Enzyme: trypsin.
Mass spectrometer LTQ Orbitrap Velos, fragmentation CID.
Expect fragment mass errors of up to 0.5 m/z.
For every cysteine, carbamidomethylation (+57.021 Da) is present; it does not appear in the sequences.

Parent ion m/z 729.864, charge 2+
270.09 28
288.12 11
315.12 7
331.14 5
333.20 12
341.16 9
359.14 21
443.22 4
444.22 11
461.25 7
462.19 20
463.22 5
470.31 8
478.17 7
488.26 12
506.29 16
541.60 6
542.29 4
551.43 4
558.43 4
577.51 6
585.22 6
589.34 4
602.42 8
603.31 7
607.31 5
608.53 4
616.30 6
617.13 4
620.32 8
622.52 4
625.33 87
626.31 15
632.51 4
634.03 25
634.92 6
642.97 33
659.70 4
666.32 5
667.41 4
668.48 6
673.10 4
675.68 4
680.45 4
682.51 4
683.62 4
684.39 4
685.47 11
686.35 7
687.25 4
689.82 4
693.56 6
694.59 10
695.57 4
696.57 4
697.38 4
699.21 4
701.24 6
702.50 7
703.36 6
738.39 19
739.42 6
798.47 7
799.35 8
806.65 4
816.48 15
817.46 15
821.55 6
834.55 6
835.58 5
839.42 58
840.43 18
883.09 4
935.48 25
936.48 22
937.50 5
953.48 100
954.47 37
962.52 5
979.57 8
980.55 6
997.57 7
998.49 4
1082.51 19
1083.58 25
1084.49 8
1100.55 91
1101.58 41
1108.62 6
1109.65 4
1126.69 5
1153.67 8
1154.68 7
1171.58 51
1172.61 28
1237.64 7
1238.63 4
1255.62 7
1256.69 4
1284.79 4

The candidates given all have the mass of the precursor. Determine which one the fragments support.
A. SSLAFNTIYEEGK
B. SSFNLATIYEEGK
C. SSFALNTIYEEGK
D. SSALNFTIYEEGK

A fits best.

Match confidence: 0.90
Assigned peaks:
270.09  b3-H2O+
288.12  b3+
331.14  a4+
333.20  y3+
341.16  b4-H2O+
359.14  b4+
444.22  y4-H2O+
462.19  y4+
463.22  y4+ M+1
488.26  b5-H2O+
506.29  b5+
607.31  y5-H2O+
620.32  b6+
625.33  y5+
626.31  y5+ M+1
634.03  y11-H2O++
642.97  y11++
738.39  y6+
739.42  y6+ M+1
816.48  b8-H2O+
834.55  b8+
839.42  y7+
840.43  y7+ M+1
935.48  y8-H2O+
953.48  y8+
954.47  y8+ M+1
979.57  b9-H2O+
997.57  b9+
998.49  b9+ M+1
1082.51  y9-H2O+
1083.58  y9-NH3+
1084.49  y9-NH3+ M+1
1100.55  y9+
1101.58  y9+ M+1
1108.62  b10-H2O+
1126.69  b10+
1171.58  y10+
1172.61  y10+ M+1
1237.64  b11-H2O+
1255.62  b11+
1256.69  b11+ M+1